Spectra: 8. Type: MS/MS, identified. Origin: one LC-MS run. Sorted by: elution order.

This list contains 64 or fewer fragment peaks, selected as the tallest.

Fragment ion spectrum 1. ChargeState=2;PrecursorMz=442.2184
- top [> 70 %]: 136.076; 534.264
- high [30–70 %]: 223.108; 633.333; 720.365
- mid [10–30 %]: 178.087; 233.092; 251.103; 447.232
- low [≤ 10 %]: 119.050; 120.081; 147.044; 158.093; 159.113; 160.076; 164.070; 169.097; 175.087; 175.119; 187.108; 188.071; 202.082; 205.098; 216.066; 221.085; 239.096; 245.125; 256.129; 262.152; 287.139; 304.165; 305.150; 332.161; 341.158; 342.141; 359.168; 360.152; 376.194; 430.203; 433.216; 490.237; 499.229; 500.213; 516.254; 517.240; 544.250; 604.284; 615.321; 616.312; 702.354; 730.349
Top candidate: YSVSANSR
Posterior probability: 99%
Calculated monoisotopic mass: 882.4195 Da
Precursor mass error: +3.1 ppm
Marked peaks: {"immonium Y": 136.076, "y1-NH3": 158.093, "int(SV-CO)": 159.113, "int(SV-H2O)": 169.097, "y1": 175.119, "int(SV)": 187.108, "int(NS)": 202.082, "a2": 223.108, "b2-H2O": 233.092, "y2-NH3": 245.125, "b2": 251.103, "y2": 262.152, "b3-H2O": 332.161, "y3-NH3": 359.168, "int(SANS)": 360.152, "y3": 376.194, "y4-NH3": 430.203, "precursor-H2O²⁺": 433.216, "y4": 447.232, "y5-H2O": 516.254, "y5-NH3": 517.240, "y5": 534.264, "y6-H2O": 615.321, "y6-NH3": 616.312, "y6": 633.333, "y7-H2O": 702.354, "y7": 720.365}

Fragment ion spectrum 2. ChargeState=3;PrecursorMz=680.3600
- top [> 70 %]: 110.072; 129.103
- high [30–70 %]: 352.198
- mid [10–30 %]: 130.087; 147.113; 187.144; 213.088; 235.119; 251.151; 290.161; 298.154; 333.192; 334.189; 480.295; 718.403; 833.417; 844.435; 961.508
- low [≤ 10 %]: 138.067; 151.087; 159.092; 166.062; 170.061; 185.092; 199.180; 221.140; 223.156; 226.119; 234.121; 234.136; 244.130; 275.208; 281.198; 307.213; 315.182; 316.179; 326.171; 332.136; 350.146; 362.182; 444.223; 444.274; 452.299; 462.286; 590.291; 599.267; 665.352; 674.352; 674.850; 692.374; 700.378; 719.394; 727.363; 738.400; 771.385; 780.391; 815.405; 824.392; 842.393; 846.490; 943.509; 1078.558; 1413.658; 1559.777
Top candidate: KTLHPDLGTDKDKEQWK
Posterior probability: 90%
Calculated monoisotopic mass: 2038.0484 Da
Precursor mass error: +4.8 ppm
Marked peaks: {"immonium H": 110.072, "y1-H2O": 129.103, "y1-NH3": 130.087, "y1": 147.113, "immonium W": 159.092, "y2-H2O": 315.182, "int(PDL)": 326.171, "y2": 333.192, "int(TLH-H2O)": 334.189, "int(HPD)": 350.146, "int(TLH)": 352.198, "y3-NH3": 444.223, "a4": 452.299, "b4-H2O": 462.286, "b4": 480.295, "y4": 590.291, "int(PDLGTD)": 599.267, "y11²⁺": 674.352, "y11²⁺ isotope": 674.850, "b6": 692.374, "y5-H2O": 700.378, "y13-H2O²⁺": 771.385, "y13²⁺": 780.391, "y6-H2O": 815.405, "y6": 833.417, "y7-H2O": 943.509, "y7": 961.508, "b10": 1078.558, "y13": 1559.777}

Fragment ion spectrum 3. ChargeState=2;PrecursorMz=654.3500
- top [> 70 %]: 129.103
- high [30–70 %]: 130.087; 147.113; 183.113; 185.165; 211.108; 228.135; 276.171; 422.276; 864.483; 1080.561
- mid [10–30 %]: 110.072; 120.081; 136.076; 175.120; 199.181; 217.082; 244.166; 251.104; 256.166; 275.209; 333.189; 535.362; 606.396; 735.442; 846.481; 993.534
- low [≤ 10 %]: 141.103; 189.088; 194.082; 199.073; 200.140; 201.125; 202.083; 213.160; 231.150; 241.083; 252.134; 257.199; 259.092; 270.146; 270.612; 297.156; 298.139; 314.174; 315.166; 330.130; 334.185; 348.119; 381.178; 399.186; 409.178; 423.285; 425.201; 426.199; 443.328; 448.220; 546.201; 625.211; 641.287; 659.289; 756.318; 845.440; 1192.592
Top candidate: LNSEEEALFKK
Posterior probability: 99%
Calculated monoisotopic mass: 1306.6769 Da
Precursor mass error: +6.5 ppm
Marked peaks: {"immonium F": 120.081, "y1-H2O": 129.103, "y1-NH3": 130.087, "y1": 147.113, "int(SE-CO)": 189.088, "int(SE-H2O)": 199.073, "a2": 200.140, "int(NS)": 202.083, "b2-NH3": 211.108, "int(SE)": 217.082, "b2": 228.135, "int(EE-H2O)": 241.083, "y2-H2O": 257.199, "int(EE)": 259.092, "y2": 275.209, "int(FK)": 276.171, "b3-H2O": 297.156, "b3-NH3": 298.139, "int(EAL)": 314.174, "b3": 315.166, "int(EEA)": 330.130, "y3": 422.276, "b4-H2O": 426.199, "y4": 535.362, "y5": 606.396, "y6": 735.442, "y7-H2O": 846.481, "y7": 864.483, "y8": 993.534, "y9": 1080.561}

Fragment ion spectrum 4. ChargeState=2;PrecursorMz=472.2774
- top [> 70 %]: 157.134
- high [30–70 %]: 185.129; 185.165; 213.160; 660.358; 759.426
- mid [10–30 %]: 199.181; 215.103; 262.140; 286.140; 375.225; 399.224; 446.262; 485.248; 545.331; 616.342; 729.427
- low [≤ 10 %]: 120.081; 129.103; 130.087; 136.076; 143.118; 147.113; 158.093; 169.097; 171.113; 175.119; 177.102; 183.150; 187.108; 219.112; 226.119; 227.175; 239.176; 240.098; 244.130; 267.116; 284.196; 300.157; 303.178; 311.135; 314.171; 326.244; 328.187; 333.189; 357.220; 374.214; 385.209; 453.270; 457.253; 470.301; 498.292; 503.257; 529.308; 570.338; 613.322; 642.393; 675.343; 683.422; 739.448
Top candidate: ALVDVALDK
Posterior probability: 99%
Calculated monoisotopic mass: 942.5386 Da
Precursor mass error: +1.7 ppm
Marked peaks: {"y1-H2O": 129.103, "y1-NH3": 130.087, "int(VA-CO)": 143.118, "y1": 147.113, "a2": 157.134, "int(VA)": 171.113, "b2": 185.129, "int(LV-CO)": 185.165, "int(VD-CO)": 187.108, "int(LV)": 213.160, "int(VD)": 215.103, "y2-H2O": 244.130, "y2": 262.140, "b3": 284.196, "int(DVA)": 286.140, "int(ALD)": 300.157, "int(VDV)": 314.171, "int(LVD)": 328.187, "y3": 375.225, "int(VDVA)": 385.209, "b4": 399.224, "y4": 446.262, "a5": 470.301, "b5": 498.292, "y5": 545.331, "y6": 660.358, "y7": 759.426}

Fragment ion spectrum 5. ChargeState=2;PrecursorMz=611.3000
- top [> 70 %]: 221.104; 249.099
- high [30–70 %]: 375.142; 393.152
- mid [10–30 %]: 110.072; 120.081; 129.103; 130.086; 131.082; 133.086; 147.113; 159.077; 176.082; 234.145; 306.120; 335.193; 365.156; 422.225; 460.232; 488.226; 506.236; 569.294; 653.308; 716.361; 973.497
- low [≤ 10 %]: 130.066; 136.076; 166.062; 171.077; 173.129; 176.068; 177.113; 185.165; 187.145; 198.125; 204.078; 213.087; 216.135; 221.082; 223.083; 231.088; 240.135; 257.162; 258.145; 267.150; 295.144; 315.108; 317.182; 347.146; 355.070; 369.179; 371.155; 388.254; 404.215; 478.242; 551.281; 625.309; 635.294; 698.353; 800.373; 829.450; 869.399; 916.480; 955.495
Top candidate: [Gln->pyro-Glu]-QHGSLFFSTSK
Posterior probability: 99%
Calculated monoisotopic mass: 1220.5826 Da
Precursor mass error: +2.3 ppm
Marked peaks: {"immonium H": 110.072, "immonium F": 120.081, "y1-H2O": 129.103, "y1-NH3": 130.086, "y1": 147.113, "y2-H2O": 216.135, "a2": 221.104, "b2-H2O": 231.088, "y2": 234.145, "int(GSL-H2O)": 240.135, "b2": 249.099, "int(GSL)": 258.145, "int(FF-CO)": 267.150, "int(FF)": 295.144, "b3": 306.120, "y3-H2O": 317.182, "y3": 335.193, "a4": 365.156, "b4-H2O": 375.142, "b4": 393.152, "y4-H2O": 404.215, "y4": 422.225, "a5": 478.242, "b5-H2O": 488.226, "b5": 506.236, "y5-H2O": 551.281, "y5": 569.294, "a6": 625.309, "b6-H2O": 635.294, "b6": 653.308, "y6-H2O": 698.353, "y6": 716.361, "b7": 800.373, "y7": 829.450, "b8-H2O": 869.399, "y8": 916.480, "y9-H2O": 955.495, "y9": 973.497}

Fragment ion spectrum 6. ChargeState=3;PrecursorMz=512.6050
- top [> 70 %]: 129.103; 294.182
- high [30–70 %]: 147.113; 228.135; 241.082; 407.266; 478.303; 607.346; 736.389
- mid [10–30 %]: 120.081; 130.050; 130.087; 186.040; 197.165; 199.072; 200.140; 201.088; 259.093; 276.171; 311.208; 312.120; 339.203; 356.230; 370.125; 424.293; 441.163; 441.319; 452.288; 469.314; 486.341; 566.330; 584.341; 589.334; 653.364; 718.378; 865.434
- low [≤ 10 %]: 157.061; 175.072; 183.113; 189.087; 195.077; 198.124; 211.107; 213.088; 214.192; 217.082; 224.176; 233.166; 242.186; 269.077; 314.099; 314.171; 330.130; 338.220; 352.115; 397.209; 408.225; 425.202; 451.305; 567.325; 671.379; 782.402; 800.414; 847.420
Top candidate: KINLN[Deamidated]SEEEALFK
Posterior probability: 99%
Calculated monoisotopic mass: 1534.7879 Da
Precursor mass error: +3.4 ppm
Marked peaks: {"immonium F": 120.081, "y1-H2O": 129.103, "y1-NH3": 130.087, "y1": 147.113, "int(SE-CO)": 189.087, "int(SE-H2O)": 199.072, "int(IN-CO)": 200.140, "int(EA)": 201.088, "a2": 214.192, "int(SE)": 217.082, "b2-H2O": 224.176, "int(IN)": 228.135, "int(EE-H2O)": 241.082, "b2": 242.186, "int(EE)": 259.093, "y2-H2O": 276.171, "y2": 294.182, "int(EEA-H2O)": 312.120, "int(EAL)": 314.171, "int(EEA)": 330.130, "b3-H2O": 338.220, "b3-NH3": 339.203, "b3": 356.230, "y3": 407.266, "a4": 441.319, "b4-H2O": 451.305, "b4-NH3": 452.288, "b4": 469.314, "y4": 478.303, "b5-H2O": 566.330, "b5": 584.341, "y5-H2O": 589.334, "y5": 607.346, "b6-H2O": 653.364, "b6": 671.379, "y6-H2O": 718.378, "y6": 736.389, "b7-H2O": 782.402, "b7": 800.414, "y7-H2O": 847.420, "y7": 865.434}

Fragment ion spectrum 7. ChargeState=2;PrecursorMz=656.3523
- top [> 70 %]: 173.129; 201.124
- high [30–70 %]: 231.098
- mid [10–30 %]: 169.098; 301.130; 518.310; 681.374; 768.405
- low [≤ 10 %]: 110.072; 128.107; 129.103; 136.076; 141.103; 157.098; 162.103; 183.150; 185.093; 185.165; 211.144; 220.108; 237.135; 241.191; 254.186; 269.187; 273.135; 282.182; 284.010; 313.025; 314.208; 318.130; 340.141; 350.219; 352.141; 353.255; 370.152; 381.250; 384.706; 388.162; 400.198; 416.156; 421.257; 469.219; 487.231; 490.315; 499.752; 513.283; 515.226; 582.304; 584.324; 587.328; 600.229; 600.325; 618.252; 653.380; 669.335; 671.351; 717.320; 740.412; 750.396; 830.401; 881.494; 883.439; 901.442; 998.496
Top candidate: SIIPAIVHYSPD
Posterior probability: 99%
Calculated monoisotopic mass: 1310.6871 Da
Precursor mass error: +2.3 ppm
Marked peaks: {"immonium H": 110.072, "immonium Y": 136.076, "int(PA-CO)": 141.103, "int(SP-CO)": 157.098, "int(PA)": 169.098, "a2": 173.129, "int(IP-CO)": 183.150, "int(SP)": 185.093, "b2": 201.124, "int(IP)": 211.144, "y2": 231.098, "int(VH)": 237.135, "int(HY-CO)": 273.135, "int(IPA)": 282.182, "int(HY)": 301.130, "b3": 314.208, "y3": 318.130, "int(IVH)": 350.219, "int(HYS-H2O)": 370.152, "int(PAIV)": 381.250, "int(HYS)": 388.162, "int(VHY)": 400.198, "int(AIVH)": 421.257, "int(VHYS)": 487.231, "y9²⁺": 499.752, "int(IVHY)": 513.283, "int(PAIVH)": 518.310, "y5": 618.252, "int(PAIVHY)": 681.374, "y6": 717.320, "y7": 830.401, "y8-H2O": 883.439, "y8": 901.442, "y9": 998.496}

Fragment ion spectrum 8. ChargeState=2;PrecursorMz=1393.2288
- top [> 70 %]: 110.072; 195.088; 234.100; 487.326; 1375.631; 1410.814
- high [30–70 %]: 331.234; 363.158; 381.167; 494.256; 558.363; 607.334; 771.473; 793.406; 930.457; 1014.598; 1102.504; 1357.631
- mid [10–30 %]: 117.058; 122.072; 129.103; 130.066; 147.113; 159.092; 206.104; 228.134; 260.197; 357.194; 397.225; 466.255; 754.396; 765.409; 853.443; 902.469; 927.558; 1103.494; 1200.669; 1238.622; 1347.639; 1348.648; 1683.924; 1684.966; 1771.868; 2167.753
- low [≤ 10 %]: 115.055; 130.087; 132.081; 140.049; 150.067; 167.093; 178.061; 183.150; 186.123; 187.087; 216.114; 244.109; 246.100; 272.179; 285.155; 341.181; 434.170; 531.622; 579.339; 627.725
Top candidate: HGWIIGEHGDSSVPLWSGVNVAGVALK
Posterior probability: 99%
Calculated monoisotopic mass: 2784.4347 Da
Precursor mass error: +3.0 ppm
Marked peaks: {"immonium H": 110.072, "y1-H2O": 129.103, "y1-NH3": 130.087, "y1": 147.113, "immonium W": 159.092, "a2": 167.093, "b2": 195.088, "int(GW-CO)": 216.114, "int(VAG)": 228.134, "int(GW)": 244.109, "y2": 260.197, "int(NVA)": 285.155, "y3": 331.234, "int(GWI)": 357.194, "b3-H2O": 363.158, "b3": 381.167, "int(PLW)": 397.225, "a4": 466.255, "y5": 487.326, "b4": 494.256, "y6": 558.363, "a5": 579.339, "b5": 607.334, "a7": 765.409, "y8": 771.473, "b7": 793.406, "a8": 902.469, "y10": 927.558, "b8": 930.457, "y11": 1014.598, "b10": 1102.504, "y12": 1200.669, "a13": 1347.639, "a13 isotope": 1348.648, "b13-H2O": 1357.631, "b13": 1375.631, "y14": 1410.814, "y17": 1683.924, "b16": 1771.868}

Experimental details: In terms of species, the sample is from Homo sapiens. Fragmentation was carried out by HCD.